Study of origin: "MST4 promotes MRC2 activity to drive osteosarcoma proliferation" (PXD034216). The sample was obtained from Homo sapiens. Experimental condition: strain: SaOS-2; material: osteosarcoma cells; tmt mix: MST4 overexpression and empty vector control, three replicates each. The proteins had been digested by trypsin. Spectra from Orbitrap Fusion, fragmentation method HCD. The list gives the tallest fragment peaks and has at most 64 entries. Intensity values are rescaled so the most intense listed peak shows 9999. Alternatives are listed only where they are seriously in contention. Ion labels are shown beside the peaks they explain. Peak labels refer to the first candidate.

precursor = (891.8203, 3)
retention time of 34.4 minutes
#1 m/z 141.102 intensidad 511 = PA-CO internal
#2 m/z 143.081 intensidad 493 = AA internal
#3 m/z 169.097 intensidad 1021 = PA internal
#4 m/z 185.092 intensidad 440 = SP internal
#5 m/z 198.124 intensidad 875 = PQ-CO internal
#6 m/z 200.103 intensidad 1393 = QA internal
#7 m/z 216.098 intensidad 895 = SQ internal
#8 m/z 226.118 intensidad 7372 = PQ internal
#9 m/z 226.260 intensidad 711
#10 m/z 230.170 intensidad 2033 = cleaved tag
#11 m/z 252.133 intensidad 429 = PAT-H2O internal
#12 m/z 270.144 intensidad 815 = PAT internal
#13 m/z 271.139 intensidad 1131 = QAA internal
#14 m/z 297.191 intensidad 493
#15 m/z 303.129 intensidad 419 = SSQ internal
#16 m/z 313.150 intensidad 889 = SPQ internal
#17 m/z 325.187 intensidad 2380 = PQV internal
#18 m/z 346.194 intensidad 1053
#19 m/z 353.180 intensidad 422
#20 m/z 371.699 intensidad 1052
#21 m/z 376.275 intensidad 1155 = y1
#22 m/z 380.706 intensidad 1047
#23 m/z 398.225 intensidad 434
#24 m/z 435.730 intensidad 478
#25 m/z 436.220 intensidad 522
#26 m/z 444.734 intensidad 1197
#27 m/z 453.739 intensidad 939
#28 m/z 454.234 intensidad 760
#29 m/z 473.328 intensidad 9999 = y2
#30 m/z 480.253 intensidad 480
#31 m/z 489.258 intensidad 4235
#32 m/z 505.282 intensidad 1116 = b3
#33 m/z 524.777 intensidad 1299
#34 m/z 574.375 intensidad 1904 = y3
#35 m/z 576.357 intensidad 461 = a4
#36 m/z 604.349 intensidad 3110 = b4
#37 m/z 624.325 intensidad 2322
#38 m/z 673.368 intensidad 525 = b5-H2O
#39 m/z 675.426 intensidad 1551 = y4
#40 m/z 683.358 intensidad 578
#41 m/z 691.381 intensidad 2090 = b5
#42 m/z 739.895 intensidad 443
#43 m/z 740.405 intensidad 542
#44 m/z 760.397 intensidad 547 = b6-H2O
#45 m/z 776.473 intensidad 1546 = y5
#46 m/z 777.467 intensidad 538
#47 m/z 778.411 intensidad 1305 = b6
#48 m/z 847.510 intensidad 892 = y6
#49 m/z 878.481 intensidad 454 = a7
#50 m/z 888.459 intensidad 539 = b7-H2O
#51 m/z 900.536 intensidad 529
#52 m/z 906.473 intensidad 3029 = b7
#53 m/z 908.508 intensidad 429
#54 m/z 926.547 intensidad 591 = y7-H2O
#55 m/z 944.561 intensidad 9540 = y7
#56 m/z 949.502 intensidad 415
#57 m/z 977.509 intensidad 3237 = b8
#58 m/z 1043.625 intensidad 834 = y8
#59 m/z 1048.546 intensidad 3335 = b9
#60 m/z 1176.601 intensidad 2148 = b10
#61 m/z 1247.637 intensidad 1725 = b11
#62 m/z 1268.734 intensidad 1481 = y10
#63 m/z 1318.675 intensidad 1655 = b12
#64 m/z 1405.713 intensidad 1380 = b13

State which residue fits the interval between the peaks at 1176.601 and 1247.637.
The difference is 71.036, which corresponds to alanine (A), residue mass 71.037.

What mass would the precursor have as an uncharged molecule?
2672.439 Da, i.e. (m/z − 1.00728) × 3.

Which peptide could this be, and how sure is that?
1. [+229.1629]-STSVSSQAAQAASPQVPATTTPK[+229.1629] | 99%

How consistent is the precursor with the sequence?
The deviation from the calculated m/z of 891.8202 is +0.2 ppm.